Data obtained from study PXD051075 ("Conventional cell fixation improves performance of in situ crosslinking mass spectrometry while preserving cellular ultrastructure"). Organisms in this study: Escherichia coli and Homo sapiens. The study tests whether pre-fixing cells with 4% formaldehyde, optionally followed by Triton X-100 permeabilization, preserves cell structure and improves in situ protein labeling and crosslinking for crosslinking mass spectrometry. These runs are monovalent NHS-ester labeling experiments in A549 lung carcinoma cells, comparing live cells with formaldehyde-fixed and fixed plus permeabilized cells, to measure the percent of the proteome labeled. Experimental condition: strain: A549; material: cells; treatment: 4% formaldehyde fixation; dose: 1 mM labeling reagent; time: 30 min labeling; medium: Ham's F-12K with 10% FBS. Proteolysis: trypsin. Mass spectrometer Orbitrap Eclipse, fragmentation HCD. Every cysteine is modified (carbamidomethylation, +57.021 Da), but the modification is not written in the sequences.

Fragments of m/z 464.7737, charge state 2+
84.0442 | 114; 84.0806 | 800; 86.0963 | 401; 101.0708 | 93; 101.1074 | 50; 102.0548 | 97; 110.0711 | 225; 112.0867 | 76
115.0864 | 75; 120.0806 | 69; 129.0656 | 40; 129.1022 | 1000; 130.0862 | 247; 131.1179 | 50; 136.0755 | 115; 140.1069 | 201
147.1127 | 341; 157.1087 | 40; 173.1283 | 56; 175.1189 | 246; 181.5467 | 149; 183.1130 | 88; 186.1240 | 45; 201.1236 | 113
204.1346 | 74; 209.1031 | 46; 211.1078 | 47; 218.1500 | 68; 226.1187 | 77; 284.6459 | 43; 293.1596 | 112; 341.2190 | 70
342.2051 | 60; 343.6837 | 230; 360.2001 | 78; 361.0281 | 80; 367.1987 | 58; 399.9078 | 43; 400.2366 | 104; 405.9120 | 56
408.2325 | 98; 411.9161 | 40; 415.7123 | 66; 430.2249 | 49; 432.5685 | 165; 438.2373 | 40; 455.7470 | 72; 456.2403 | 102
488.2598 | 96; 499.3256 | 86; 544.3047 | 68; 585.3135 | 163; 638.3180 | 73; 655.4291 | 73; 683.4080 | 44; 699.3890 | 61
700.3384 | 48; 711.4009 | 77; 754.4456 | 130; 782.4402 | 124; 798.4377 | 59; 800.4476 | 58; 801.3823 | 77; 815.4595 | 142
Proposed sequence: LCRPK(prop)AK - 90%
Explained intensity: 50%; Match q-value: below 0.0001; Protein's organism: Homo sapiens; Neutral mass: 927.533 Da
Labelled peaks: [(129.1022, "y1-H2O"), (84.0806, "immonium K-NH3"), (86.0963, "immonium L/I"), (147.1127, "y1"), (130.0862, "y1-NH3"), (815.4595, "y6"), (754.4456, "a6"), (782.4402, "b6"), (201.1236, "y2-NH3"), (408.2325, "y6 2+"), (499.3256, "y4"), (711.4009, "b5"), (112.0867, "immonium R-NH3"), (655.4291, "y5"), (218.1500, "y2"), (798.4377, "y6-NH3"), (101.1074, "immonium K"), (430.2249, "b3"), (683.4080, "a5")]